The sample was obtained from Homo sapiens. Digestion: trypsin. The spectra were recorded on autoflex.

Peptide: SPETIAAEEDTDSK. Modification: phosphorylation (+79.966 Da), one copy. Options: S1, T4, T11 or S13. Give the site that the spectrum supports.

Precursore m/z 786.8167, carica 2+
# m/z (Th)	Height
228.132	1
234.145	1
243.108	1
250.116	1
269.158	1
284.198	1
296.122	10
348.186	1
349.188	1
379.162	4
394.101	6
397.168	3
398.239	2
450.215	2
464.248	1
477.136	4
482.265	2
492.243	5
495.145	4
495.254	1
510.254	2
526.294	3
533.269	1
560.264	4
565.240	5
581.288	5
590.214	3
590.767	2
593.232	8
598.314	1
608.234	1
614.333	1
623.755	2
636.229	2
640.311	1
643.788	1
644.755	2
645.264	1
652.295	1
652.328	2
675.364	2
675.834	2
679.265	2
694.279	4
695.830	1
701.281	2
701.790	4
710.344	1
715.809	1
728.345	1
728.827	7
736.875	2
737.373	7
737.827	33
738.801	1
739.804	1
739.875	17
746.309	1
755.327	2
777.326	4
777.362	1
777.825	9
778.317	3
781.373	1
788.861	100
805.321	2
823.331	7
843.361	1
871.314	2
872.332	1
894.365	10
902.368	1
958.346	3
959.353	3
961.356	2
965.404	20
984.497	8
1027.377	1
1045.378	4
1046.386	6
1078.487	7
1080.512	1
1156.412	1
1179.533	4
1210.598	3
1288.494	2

S1 is the site: S[Phospho]PETIAAEEDTDSK. It is S1, and not T4, that fits b3 at 394.101 and y11 at 1179.533. Agreement with y7 at 823.331, y8 at 894.365 and y9 at 965.404 is found for S1 but not for T11. Checked against y7 at 823.331, y8 at 894.365 and y9 at 965.404: S1 fits, no fit for S13.

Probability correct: 0.99
Fragment assignments: {"parent-H3PO4++": 737.827, "y9": 965.404, "y8": 894.365, "b3-H3PO4": 296.122, "parent-H2O++": 777.825, "y7": 823.331, "y10": 1078.487, "b3": 394.101, "b6-H3PO4": 581.288, "y5": 565.240, "y6": 694.279, "b4-H2O": 477.136, "b4": 495.145, "y11": 1179.533, "parent-NH3++": 778.317, "b4-H3PO4": 397.168, "b5-H2O": 590.214, "b6": 679.265, "b7-H3PO4": 652.328, "y4": 450.215, "b5-H3PO4": 510.254, "y7-H2O": 805.321, "b8-H3PO4": 781.373, "b5": 608.234, "y2": 234.145}